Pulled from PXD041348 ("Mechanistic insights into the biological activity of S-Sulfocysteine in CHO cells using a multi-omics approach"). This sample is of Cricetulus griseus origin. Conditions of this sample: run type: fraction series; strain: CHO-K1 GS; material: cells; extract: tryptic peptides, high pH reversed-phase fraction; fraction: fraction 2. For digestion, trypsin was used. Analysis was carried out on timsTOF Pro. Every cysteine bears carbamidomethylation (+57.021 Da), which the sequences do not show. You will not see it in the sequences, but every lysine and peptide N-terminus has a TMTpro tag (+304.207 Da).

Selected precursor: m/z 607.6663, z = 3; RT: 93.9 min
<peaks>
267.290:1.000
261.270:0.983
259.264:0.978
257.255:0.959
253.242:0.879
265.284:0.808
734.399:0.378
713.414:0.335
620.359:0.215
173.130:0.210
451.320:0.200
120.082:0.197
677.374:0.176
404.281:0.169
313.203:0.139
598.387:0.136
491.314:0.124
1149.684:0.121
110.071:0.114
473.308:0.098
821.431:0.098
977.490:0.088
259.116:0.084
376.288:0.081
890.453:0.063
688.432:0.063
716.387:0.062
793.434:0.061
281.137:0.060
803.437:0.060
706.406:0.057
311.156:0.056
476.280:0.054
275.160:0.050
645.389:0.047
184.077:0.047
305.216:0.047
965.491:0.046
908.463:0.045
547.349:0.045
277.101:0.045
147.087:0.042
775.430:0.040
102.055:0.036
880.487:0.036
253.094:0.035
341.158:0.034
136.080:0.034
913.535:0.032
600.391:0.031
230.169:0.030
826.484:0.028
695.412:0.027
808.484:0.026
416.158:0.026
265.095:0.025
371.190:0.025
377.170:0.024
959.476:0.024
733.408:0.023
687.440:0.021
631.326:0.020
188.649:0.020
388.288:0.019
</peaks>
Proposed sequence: VSEGGSSSIDFK
Confidence: confident, 99%
Modifications: only the fixed ones
Molecular formula: C67[13C]14H131N15[15N]4O27
Theoretical neutral mass: 1819.9813 Da
Bond coverage: 10 of 11
Measured neutral mass: 1819.977 Da
Interpreted peaks:
ion	m/z
Imm-E	102.055
Imm-F	120.082
whole tag	305.216
a1	376.288
b1	404.281
y1	451.320
b2-H2O	473.308
b2	491.314
y2	598.387
b3	620.359
b4	677.374
a5	706.406
y3	713.414
b5-H2O	716.387
b5	734.399
a6	793.434
y4-H2O	808.484
b6	821.431
b7-H2O	890.453
b7	908.463
y5	913.535
b8-H2O	977.490